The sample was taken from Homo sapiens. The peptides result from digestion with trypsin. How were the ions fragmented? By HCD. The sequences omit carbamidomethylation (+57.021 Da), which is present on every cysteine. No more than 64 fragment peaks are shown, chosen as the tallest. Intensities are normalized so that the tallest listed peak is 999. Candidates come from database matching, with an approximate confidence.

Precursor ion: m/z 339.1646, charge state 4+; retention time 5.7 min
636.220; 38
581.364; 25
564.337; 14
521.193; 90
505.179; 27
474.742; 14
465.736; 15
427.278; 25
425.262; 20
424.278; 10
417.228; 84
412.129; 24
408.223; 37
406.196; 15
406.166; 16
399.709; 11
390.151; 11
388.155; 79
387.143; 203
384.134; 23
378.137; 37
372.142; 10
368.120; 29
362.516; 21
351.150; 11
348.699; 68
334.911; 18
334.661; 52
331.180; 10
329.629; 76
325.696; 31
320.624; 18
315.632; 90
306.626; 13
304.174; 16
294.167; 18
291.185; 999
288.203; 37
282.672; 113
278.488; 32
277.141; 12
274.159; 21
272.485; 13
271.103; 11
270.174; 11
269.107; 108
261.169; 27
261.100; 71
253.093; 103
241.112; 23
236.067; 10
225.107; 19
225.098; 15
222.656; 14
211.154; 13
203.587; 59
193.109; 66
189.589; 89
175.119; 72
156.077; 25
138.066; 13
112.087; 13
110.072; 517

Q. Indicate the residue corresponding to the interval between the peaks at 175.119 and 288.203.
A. The match is leucine or isoleucine (L/I): gap 113.084, residue mass 113.084.

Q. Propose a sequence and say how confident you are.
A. HMHDHN[Deamidated]HRLR - secure, 99%

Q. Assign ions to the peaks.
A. y_1 = 175.119 | y_2 = 288.203 | y_3²⁺ = 222.656 | y_4 = 581.364 | y_4²⁺ = 291.185 | y_5²⁺ = 348.699 | y_6²⁺ = 417.228 | y_6³⁺ = 278.488 | y_7²⁺ = 474.742 | y_8³⁺ = 362.516 | y_9³⁺ = 406.196 | b_2 = 269.107 | b_3 = 406.166 | b_3²⁺ = 203.587 | b_4 = 521.193 | b_4²⁺ = 261.100 | b_5²⁺ = 329.629 | b_6²⁺ = 387.143 | y_3-NH3 = 427.278 | y_4-NH3 = 564.337 | y_4-NH3²⁺ = 282.672 | y_7-H2O²⁺ = 465.736 | b_3-H2O = 388.155 | b_5-H2O²⁺ = 320.624 | b_6-H2O²⁺ = 378.137 | a_2 = 241.112 | parent-H2O⁴⁺ = 334.661 | parent-NH3⁴⁺ = 334.911 | HD-CO internal = 225.098 | HD internal = 253.093 | HR internal = 294.167 | DHN[Deamidated] internal = 368.120 | MHD internal = 384.134 | HDH internal = 390.151 | HDHN[Deamidated] internal = 505.179 | immonium H = 110.072 | immonium R-NH3 = 112.087

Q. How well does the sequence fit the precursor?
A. A theoretical m/z of 339.1640 puts the error at +1.8 ppm.

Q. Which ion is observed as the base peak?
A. The m/z 291.185 peak is y_4²⁺, meaning the last 4 residues (HRLR), charge 2+.

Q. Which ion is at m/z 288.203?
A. The peak at m/z 288.203 is y_2: the last 2 residues (LR), charge 1+.

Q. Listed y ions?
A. y1, y2, y3, y4, y5, y6, y7, y8 and y9.